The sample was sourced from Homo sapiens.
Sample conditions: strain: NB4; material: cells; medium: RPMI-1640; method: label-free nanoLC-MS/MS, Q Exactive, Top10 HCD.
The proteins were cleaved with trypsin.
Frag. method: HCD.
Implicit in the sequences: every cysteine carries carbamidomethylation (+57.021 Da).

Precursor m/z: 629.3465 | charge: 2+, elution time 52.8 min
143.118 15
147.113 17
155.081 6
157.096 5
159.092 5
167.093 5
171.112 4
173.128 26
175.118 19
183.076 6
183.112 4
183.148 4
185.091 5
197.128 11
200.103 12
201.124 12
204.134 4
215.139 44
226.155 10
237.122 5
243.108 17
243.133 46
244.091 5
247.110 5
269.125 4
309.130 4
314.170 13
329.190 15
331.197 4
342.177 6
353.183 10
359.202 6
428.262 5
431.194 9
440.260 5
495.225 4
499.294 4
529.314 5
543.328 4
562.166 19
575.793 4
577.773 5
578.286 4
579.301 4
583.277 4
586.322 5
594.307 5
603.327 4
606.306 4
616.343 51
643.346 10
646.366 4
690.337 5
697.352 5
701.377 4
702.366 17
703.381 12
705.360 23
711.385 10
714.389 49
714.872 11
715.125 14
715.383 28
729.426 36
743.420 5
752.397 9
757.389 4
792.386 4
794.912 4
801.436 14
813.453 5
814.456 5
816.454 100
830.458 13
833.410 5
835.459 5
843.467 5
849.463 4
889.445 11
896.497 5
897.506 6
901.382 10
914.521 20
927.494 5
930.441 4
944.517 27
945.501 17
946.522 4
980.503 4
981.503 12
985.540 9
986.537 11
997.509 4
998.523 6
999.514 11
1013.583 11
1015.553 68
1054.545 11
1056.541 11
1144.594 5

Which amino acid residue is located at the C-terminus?
Arginine, i.e. R.

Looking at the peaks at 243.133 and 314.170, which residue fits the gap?
Taking the difference yields 71.037, in agreement with alanine (A), residue mass 71.037.

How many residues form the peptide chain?
Residues: 12.

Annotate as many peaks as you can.
175.118,y1
215.139,a2
243.133,b2
314.170,b3
329.190,y3
428.262,y4
529.314,y5
616.343,y6
729.426,y7
816.454,y8
927.494,y9-NH3
944.517,y9
998.523,y10-NH3
1015.553,y10
1144.594,y11

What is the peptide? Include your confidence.
LQ[Deamidated]AQSLSTVGPR (very strong, 99%)

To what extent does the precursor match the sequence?
Computed m/z 629.3435, giving +4.8 ppm error.

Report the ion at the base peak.
m/z 816.454: y8, the last 8 residues (SLSTVGPR), charge 1+.